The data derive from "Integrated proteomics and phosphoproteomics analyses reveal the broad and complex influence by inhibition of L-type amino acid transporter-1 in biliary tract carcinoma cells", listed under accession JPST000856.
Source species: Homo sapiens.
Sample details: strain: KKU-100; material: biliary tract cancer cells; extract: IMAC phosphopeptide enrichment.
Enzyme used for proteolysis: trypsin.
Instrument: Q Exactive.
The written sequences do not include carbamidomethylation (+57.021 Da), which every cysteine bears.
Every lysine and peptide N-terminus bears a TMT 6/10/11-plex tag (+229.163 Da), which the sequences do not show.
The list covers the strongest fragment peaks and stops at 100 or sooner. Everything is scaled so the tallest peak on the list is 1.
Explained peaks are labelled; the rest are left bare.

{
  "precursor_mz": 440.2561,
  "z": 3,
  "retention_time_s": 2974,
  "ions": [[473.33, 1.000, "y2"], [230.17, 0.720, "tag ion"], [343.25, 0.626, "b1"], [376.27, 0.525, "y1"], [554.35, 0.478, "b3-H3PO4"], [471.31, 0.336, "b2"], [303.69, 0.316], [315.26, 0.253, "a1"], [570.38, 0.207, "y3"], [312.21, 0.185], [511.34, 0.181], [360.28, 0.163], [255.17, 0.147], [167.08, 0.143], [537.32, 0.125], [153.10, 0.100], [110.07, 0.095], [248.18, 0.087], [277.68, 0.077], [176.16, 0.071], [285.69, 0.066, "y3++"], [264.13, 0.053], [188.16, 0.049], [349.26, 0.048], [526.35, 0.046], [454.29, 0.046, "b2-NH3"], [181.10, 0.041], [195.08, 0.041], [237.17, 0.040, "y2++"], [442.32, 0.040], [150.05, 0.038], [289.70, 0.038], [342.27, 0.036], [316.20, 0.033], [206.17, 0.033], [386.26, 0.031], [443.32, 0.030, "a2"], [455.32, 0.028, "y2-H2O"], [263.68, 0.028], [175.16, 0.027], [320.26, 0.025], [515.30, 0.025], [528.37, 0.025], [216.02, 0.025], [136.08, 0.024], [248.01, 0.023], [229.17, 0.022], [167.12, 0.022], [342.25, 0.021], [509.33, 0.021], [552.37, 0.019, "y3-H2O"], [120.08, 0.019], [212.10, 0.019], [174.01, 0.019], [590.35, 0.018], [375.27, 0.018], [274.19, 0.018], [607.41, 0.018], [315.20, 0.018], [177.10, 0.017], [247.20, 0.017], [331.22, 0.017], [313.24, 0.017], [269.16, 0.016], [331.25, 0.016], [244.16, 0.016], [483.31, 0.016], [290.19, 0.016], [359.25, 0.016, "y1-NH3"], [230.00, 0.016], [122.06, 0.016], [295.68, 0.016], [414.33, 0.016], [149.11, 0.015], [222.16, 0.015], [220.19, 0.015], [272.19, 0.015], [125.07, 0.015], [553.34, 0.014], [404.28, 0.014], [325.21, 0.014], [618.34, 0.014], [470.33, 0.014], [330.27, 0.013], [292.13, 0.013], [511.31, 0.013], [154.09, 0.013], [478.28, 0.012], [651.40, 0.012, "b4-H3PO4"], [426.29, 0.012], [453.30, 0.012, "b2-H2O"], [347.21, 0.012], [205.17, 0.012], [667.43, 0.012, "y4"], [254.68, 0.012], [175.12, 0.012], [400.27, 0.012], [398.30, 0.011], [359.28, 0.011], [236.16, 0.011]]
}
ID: IQT[+79.9663]PPPK (prob. 0.99)
Modifications: phosphorylation on T3; Calculated mass: 1317.7463 Da; Precursor error: +0.1 ppm; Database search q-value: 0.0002; Order taken from the database: none